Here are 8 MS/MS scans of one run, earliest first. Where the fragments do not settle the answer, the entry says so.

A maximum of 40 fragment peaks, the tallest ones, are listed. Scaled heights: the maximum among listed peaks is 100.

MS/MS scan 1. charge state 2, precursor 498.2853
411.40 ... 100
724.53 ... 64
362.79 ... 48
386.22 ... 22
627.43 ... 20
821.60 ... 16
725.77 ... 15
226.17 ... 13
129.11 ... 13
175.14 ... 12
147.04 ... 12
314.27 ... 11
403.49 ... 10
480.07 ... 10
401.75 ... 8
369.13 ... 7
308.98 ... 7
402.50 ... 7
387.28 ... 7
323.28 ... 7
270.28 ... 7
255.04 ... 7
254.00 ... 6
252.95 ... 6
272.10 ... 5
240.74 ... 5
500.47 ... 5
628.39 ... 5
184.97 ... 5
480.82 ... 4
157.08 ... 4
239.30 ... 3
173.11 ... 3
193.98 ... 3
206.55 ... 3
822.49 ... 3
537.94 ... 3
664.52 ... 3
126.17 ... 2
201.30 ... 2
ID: SSPPKIPNR - fairly confident
Formula: C43H74N14O13 | Explained intensity: 65% | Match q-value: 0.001 | Organism: Fusarium oxysporum | Order not shown by the fragments: S1-P3, K5-I6, P7-R9
Peak labels: a2 = 147.04 | b2 or y1 = 175.14 | b3-H2O = 254.00 | y5²⁺ = 314.27 | y6²⁺ = 362.79 | y3 = 386.22 | y3 13C = 387.28 | y7²⁺ or b8²⁺ = 411.40 | y5 = 627.43 | y5 13C = 628.39 | y6 = 724.53 | y7 or b8 = 821.60

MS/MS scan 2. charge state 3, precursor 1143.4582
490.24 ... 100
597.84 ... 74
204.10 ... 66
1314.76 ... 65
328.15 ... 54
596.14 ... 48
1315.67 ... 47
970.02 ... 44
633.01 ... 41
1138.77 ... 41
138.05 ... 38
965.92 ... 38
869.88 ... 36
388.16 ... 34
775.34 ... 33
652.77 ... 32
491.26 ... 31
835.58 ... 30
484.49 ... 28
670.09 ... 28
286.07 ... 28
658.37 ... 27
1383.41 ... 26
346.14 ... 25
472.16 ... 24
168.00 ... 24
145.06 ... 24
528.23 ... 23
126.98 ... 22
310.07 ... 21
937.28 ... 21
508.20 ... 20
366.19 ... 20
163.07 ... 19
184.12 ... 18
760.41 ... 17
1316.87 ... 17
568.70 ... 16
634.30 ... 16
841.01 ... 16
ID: no confident match

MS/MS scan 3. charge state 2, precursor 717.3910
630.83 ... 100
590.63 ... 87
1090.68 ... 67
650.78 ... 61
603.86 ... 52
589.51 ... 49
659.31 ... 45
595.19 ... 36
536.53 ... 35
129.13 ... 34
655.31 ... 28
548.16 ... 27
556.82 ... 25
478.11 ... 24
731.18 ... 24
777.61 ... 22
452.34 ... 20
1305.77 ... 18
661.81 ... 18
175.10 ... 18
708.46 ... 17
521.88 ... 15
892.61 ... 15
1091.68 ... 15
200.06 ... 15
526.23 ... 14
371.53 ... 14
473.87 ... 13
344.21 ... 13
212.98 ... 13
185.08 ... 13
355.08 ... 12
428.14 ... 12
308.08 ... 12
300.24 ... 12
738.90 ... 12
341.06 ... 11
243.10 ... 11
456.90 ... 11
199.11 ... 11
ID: KNTPTDGAYVIVR - fairly confident
Formula: C63H104N18O20 | Explained intensity: 19% | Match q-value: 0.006 | Organism: Fusarium oxysporum | Order not shown by the fragments: P4-T5, G7-V12
Peak labels: y1 = 175.10 | b2 = 243.10 | b3 = 344.21 | parent-H2O²⁺ = 708.46 | y7 = 777.61 | y8 = 892.61 | y10 = 1090.68 | y10 13C = 1091.68 | y12 = 1305.77

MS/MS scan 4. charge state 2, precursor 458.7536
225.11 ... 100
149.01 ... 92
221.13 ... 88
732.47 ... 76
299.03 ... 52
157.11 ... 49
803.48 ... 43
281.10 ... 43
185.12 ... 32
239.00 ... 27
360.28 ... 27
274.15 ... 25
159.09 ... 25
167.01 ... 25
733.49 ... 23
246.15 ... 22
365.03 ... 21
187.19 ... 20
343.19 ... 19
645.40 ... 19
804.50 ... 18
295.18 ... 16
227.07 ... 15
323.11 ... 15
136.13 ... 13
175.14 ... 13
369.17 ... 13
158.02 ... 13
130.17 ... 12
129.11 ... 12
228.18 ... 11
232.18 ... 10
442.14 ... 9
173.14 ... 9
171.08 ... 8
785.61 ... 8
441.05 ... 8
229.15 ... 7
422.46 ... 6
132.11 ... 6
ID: IASWVQGR - fairly confident
Formula: C41H65N13O11 | Explained intensity: 34% | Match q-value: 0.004 | Organism: Fusarium oxysporum | Order not shown by the fragments: W4-V5
Peak labels: a2 or y1-H2O = 157.11 | W immonium = 159.09 | y1 = 175.14 | b2 = 185.12 | y2 = 232.18 | y3-NH3 = 343.19 | y3 = 360.28 | y5 = 645.40 | y6 = 732.47 | y6 13C = 733.49 | y7-H2O = 785.61 | y7 = 803.48 | y7 13C = 804.50

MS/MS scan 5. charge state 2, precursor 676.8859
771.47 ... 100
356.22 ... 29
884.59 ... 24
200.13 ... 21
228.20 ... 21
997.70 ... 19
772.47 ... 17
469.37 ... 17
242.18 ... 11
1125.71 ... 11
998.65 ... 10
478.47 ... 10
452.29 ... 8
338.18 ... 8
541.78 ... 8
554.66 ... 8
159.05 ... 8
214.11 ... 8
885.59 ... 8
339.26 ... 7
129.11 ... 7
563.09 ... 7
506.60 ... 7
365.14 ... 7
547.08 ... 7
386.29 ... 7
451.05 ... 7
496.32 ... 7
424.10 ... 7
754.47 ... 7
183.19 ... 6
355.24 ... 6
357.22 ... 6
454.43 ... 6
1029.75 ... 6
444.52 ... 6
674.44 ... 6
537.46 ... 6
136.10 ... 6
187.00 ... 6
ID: NLQLLPGNQVTR - fairly confident
Formula: C58H101N19O18 | Explained intensity: 65% | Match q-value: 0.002 | Organism: Fusarium oxysporum | Order not shown by the fragments: N1-L2, G7-R12
Peak labels: a2 = 200.13 | b2 = 228.20 | b3-H2O = 338.18 | b3 = 356.22 | y7²⁺ = 386.29 | b4-NH3 = 452.29 | b4 = 469.37 | y6 = 674.44 | y7-NH3 = 754.47 | y7 = 771.47 | y7 13C = 772.47 | y8 = 884.59 | y8 13C = 885.59 | y9 = 997.70 | y9 13C = 998.65 | y10 = 1125.71

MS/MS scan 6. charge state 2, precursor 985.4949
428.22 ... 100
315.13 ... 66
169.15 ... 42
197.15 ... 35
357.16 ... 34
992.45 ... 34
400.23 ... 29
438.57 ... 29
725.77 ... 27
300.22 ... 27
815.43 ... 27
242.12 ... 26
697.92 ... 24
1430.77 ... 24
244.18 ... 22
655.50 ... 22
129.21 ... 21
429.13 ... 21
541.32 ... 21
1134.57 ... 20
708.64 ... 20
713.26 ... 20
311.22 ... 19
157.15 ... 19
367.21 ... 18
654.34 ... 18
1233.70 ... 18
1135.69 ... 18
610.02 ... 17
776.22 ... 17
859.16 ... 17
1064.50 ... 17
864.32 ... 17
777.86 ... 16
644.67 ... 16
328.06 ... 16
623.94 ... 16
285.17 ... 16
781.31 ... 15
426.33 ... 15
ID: AIDAGIPVVAAAGNSNEDASK - fairly confident
Formula: C82H136N24O32 | Explained intensity: 35% | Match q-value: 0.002 | Organism: Fusarium oxysporum | Order not shown by the fragments: A1-D3, A4-G5, P7-V8, A12-G13, N14-K21
Peak labels: y1-H2O = 129.21 | a2 = 157.15 | b3 = 300.22 | a5 = 400.23 | b5 = 428.22 | b5 13C = 429.13 | b6 = 541.32 | y8 = 864.32 | y10 = 992.45 | y12 = 1134.57 | y12 13C = 1135.69 | y13 = 1233.70

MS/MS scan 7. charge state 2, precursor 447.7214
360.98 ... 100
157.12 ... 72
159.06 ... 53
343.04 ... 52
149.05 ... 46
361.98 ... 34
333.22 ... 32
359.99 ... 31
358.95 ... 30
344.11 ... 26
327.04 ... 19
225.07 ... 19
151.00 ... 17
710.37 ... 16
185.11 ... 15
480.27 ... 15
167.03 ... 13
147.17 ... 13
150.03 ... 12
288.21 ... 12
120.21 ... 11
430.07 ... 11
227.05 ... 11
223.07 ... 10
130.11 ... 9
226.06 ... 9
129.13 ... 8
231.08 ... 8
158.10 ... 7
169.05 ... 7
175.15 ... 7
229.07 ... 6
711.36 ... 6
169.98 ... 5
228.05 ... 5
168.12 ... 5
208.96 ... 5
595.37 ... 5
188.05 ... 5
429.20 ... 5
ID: ALDDFWK - fairly confident
Formula: C43H59N9O12 | Explained intensity: 33% | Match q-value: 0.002 | Organism: Fusarium oxysporum | Order not shown by the fragments: A1-L2
Peak labels: F immonium = 120.21 | y1-H2O = 129.13 | y1-NH3 = 130.11 | y1 = 147.17 | a2 = 157.12 | W immonium = 159.06 | b2 = 185.11 | y2 = 333.22 | y3 = 480.27 | y4 = 595.37 | y5 = 710.37 | y5 13C = 711.36

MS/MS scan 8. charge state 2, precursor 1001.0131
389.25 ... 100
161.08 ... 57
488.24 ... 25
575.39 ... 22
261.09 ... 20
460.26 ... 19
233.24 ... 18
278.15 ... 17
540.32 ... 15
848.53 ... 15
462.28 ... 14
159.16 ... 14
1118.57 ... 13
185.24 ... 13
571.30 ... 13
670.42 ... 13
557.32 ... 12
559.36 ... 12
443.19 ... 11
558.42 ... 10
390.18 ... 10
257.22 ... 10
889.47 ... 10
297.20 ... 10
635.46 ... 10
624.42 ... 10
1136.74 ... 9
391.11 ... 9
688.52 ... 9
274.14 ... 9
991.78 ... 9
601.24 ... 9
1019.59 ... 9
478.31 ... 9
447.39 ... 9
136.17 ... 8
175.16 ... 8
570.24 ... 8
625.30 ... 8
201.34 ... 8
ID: WSSTLPEYLRLEHDVR - leaning
Peak labels: Y immonium = 136.17 | y1 = 175.16 | b2 or y2 = 274.14 | y3 = 389.25 | y3 13C = 390.18 | b4 = 462.28 | b5-H2O = 557.32 | b5 = 575.39 | y9²⁺ = 601.24 | y8-H2O = 1019.59

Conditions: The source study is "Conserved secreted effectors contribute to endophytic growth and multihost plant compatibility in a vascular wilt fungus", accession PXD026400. Organism of origin: Fusarium oxysporum f. sp. lycopersici 4287. The study looks for fungal effectors (Early Root Compatibility effectors) that Fusarium oxysporum secretes during early growth on host and non-host plant roots. Secreted proteins were profiled by LC-MS/MS from apoplastic fluid of infected tomato roots or from fungal culture filtrate. Only one run, likely a culture filtrate sample, is included here. The sample: strain: 4287; extract: secreted proteins, 3 kDa cutoff concentrate, in-gel trypsin digest. Enzymatic digestion was performed using trypsin. Spectra were acquired on LTQ Orbitrap Elite. MS2 resolution: low (0.5 m/z tolerance).